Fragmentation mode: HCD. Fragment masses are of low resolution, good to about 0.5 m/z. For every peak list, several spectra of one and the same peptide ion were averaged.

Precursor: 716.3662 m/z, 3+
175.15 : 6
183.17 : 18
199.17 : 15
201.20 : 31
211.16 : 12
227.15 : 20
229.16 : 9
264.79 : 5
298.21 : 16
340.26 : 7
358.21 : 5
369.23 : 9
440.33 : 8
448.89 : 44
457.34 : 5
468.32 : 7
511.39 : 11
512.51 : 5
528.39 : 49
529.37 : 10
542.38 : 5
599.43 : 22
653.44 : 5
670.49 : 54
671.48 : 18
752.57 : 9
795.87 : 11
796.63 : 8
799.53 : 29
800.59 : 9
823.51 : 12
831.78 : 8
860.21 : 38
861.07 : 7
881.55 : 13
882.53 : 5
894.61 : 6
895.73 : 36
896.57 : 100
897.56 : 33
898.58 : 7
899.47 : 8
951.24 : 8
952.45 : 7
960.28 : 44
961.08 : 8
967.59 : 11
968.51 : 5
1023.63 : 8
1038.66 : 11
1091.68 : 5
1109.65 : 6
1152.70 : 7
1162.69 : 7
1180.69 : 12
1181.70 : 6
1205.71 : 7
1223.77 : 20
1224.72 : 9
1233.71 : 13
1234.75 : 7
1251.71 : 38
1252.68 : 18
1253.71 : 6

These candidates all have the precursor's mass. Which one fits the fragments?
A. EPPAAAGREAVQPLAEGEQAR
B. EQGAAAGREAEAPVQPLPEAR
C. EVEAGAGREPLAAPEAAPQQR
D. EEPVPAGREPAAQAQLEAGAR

Which one? C, EVEAGAGREPLAAPEAAPQQR. b and y ions with a match: 6 for A, 5 for B, 21 for C and 3 for D.

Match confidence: 99%
Peak assignments: 175.15 [y1], 201.20 [a2], 211.16 [b2-18], 229.16 [b2], 264.79 [y4^2], 340.26 [b3-18], 358.21 [b3], 448.89 [y8^2], 468.32 [b5-18], 528.39 [y4], 599.43 [y5], 653.44 [y6-17], 670.49 [y6], 671.48 [y6+i], 795.87 [y15^2], 799.53 [y7], 800.59 [y7+i], 831.78 [y16^2], 860.21 [y17^2], 881.55 [b9-18], 895.73 [y18^2], 896.57 [y8], 897.56 [y8+i], 899.47 [b9], 951.24 [y19-18^2], 960.28 [y19^2], 967.59 [y9], 968.51 [y9+i], 1038.66 [y10], 1091.68 [b11-18], 1109.65 [b11], 1162.69 [b12-18], 1180.69 [b12], 1181.70 [b12+i], 1233.71 [b13-18], 1251.71 [b13], 1252.68 [b13+i]